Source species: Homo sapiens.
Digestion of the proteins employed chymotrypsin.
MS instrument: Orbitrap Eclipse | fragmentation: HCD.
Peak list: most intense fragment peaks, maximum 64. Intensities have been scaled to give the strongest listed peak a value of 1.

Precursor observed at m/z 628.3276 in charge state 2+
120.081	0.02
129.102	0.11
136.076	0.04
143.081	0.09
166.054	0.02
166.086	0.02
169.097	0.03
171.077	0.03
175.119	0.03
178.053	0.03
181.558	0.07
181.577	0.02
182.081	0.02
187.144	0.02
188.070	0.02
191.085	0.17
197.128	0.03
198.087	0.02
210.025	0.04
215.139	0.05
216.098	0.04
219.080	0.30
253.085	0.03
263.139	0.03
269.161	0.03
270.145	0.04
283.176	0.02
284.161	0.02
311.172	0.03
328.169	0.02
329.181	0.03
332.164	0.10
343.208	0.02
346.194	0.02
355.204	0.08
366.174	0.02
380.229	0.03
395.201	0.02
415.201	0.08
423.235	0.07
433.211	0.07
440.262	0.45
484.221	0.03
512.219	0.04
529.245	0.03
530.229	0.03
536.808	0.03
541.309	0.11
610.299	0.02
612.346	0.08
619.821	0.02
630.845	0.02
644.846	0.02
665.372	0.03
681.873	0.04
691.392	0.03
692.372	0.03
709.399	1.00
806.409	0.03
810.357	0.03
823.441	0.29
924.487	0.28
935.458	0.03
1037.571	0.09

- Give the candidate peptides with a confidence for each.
  SMLTNPATPPAR
Match confidence: 0.99
Not ruled out: none

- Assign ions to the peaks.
  y1 at 175.119, y3 at 343.208, y4 at 440.262, y5 at 541.309, y6 at 612.346, y7 at 709.399, y7(2+) at 355.204, y8 at 823.441, y9 at 924.487, y10 at 1037.571, b2 at 219.080, b3 at 332.164, b4 at 433.211, y4-NH3 at 423.235, y7-H2O at 691.392, y7-NH3 at 692.372, y7-H2O(2+) at 346.194, y8-NH3 at 806.409, b4-H2O at 415.201, b5-H2O at 529.245, b5-NH3 at 530.229, a2 at 191.085, int(PA) at 169.097, int(LT-CO) at 187.144, int(LT-H2O) at 197.128, int(TN-H2O) at 198.087, int(LT) at 215.139, int(TN) at 216.098, int(PAT) at 270.145, int(LTN-H2O) at 311.172, int(LTN) at 329.181

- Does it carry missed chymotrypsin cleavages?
  Count: 1. Location: after L3.